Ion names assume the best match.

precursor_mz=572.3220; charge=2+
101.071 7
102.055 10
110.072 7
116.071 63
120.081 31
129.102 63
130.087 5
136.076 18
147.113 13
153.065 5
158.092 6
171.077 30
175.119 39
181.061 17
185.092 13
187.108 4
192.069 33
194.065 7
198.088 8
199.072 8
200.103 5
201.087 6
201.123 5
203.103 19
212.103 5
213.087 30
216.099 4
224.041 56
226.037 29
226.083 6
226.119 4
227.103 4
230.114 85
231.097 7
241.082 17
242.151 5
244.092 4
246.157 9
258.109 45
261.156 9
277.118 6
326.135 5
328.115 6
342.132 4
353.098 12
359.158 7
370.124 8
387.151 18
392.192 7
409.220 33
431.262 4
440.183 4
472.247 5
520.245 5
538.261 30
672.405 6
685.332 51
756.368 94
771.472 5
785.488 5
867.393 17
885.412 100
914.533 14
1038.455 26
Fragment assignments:
147.113,y1 +K
261.156,y2 +N
431.262,y4 +AV
672.405,y6 +IQ
785.488,y7 +L
231.097,b2 +SE(+14.02)
359.158,b3 +Q
472.247,b4 +L
129.102,y1-H2O
130.087,y1-NH3
213.087,b2-H2O
342.132,b3-NH3
203.103,a2
101.071,imm Q
Putative peptide: SE(+14.02)QLIQAVNK
Conf.: 0.40

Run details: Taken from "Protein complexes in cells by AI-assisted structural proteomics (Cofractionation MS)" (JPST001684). This sample is of Bacillus subtilis subsp. subtilis str. 168 origin. Sample conditions: strain: 168. Digest: trypsin. The experiment used Q Exactive as its mass spectrometer.